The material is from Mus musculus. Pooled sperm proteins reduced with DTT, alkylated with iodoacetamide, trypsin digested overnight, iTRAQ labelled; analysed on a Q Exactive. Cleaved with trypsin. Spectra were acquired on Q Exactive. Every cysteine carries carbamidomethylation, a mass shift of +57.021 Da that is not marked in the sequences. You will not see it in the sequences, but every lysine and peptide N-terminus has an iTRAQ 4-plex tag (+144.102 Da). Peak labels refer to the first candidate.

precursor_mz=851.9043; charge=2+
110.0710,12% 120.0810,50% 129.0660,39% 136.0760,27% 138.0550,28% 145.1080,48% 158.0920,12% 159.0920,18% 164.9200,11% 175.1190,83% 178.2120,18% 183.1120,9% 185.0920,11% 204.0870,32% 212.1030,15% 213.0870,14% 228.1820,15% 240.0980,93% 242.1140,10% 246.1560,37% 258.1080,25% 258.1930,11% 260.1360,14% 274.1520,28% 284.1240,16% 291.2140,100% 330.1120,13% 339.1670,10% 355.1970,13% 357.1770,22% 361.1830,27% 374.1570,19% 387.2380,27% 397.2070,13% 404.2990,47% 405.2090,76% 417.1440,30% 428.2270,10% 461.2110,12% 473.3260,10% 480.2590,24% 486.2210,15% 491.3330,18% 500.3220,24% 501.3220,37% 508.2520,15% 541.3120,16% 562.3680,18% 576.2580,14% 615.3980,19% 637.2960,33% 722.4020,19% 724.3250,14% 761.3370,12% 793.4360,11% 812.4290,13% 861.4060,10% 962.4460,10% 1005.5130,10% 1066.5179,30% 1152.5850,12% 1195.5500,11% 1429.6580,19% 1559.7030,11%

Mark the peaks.
mz,ion
175.1190,y1+ +R
405.2090,y3+ +TE
1066.5179,y9+
1195.5500,y10+ +E
1429.6580,y12+ +SF
274.1520,b1+ +E
361.1830,b2+ +S
508.2520,b3+ +F
637.2960,b4+ +E
724.3250,b5+ +S
158.0920,y1-NH3+
246.1560,a1+
480.2590,a3+
120.0810,F immonium
145.1080,intact tag

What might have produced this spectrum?
ESFESQFLADTER - very strong, 99%

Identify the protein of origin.
Cullin-1 (Cul1, Q9WTX6), residues 230 to 242.